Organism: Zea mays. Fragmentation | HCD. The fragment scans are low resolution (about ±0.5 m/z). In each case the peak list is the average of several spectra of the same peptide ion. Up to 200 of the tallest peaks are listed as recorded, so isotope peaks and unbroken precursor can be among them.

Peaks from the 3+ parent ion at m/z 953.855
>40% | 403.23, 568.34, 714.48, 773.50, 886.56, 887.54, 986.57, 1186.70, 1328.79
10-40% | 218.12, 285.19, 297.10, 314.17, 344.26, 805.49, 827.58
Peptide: VGSGAPVYLAAVLEYLAAEVLELAGNAAK (0.90)
Modifications: none; Formula: C131H211N31O40; Share of listed intensity explained: 63%; Bond coverage: 6 of 28
Peak identities:
y9	886.56
y8	773.50
y9 isotope	887.54
b11	986.57
b7	568.34
y4	403.23
y2	218.12
a5	344.26